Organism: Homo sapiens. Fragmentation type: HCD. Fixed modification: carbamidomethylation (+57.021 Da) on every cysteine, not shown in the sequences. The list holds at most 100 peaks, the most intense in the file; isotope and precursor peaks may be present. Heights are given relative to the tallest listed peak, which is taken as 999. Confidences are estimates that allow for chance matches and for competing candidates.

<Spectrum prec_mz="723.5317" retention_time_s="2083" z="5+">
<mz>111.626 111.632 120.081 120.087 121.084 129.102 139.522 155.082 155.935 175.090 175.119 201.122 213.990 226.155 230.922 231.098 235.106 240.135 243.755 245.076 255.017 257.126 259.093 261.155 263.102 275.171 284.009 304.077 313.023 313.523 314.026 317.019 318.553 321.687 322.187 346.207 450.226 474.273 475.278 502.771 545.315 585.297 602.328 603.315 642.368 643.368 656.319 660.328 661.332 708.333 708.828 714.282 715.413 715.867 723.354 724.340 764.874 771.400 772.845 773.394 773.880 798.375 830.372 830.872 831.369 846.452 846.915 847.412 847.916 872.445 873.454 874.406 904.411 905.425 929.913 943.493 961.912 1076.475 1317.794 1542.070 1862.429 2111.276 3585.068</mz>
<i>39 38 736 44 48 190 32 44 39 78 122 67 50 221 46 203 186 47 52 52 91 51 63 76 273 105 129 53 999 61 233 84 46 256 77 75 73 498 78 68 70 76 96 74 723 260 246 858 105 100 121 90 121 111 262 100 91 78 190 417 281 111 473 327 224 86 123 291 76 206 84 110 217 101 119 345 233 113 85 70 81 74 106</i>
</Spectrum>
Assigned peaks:
- y1 +R, 175.119
- y4 +NGK, 474.273
- y5 +A, 545.315
- y6 +P, 642.368
- y6++, 321.687
- y7 +E, 771.400
- y8 +T, 872.445
- y9 +A, 943.493
- y13++, 715.867
- y14++ +D, 773.394
- y15++ +F, 846.915
- y16++ +D, 904.411
- b2 +KP, 226.155
- b6, 656.319
- b8++ +SR, 450.226
- b13++, 708.333
- b14++ +E, 772.845
- b15++ +D, 830.372
- y14-NH3++, 764.874
- int(SI), 201.122
- int(TE), 231.098
- int(DF-CO), 235.106
- int(ED), 245.076
- int(EE), 259.093
- int(DF), 263.102
- immonium F, 120.081
- immonium F isotope, 121.084
- y6++ isotope, 322.187
- y4 isotope, 475.278
- y6 isotope, 643.368
- b15++ isotope, 830.872
- b15++ 2nd isotope, 831.369
- y8 isotope, 873.454
Peptide: KPSIDDSRPM[Oxidation]SANEDFDFDTEEKATEPANGKR - near certain
Modified residues: oxidation on M10
Theoretical neutral mass: 3612.6274 Da
Matched intensity: 52%
Protein: Putative ankyrin repeat domain-containing protein 26-like protein (ANKRD26P1, Q6NSI1)
Protein's organism: Homo sapiens
Neutral mass: 3612.622 Da